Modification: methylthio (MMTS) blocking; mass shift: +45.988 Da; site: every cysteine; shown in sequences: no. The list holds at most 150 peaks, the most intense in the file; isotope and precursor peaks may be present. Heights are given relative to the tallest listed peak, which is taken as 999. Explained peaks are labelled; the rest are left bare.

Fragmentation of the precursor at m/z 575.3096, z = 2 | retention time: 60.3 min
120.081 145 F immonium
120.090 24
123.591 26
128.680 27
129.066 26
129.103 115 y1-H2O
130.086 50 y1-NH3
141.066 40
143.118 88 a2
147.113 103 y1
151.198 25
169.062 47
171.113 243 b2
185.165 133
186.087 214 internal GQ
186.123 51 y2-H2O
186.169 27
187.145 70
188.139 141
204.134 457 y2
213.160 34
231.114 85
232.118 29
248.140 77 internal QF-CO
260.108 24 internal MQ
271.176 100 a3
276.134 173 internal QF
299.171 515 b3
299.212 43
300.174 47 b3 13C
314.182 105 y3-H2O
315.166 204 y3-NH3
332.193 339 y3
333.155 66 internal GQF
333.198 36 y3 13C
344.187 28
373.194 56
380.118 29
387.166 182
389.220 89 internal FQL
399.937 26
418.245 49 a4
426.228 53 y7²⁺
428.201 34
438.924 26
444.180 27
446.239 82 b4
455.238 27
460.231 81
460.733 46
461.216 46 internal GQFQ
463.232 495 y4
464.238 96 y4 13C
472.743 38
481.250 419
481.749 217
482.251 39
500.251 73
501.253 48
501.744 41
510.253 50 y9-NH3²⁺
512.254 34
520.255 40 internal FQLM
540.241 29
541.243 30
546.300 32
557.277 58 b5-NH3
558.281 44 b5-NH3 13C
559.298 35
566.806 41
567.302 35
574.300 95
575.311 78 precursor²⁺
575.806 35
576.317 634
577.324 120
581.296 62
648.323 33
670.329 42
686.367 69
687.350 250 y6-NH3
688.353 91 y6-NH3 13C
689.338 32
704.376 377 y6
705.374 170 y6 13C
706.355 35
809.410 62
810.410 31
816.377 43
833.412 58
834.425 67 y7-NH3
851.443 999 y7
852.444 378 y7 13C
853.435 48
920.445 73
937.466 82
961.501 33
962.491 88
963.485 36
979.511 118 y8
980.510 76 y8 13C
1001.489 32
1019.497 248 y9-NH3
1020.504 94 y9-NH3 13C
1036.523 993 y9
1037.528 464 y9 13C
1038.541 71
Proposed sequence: IGQFQLMQGK
Conf.: 99%
Mods: none
Molecular formula: C51H84N14O14S
Theoretical neutral mass: 1148.6012 Da
Bond coverage: 8 of 9
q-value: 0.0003
Source protein: Isovaleryl-CoA dehydrogenase, mitochondrial (Ivd, P12007)
Location: 317-326
Neutral mass: 1148.605 Da
Residues the ladder does not order: Q5-L6

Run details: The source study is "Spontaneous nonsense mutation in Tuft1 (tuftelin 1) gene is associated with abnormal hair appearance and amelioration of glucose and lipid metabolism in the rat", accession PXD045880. organism=Rattus norvegicus. Recorded for this sample: strain: BXH6 recombinant inbred; material: liver; genotype: Tuft1 nonsense mutant. Proteins were proteolysed with trypsin. Spectra were acquired by HCD fragmentation; the instrument was Orbitrap Exploris 480.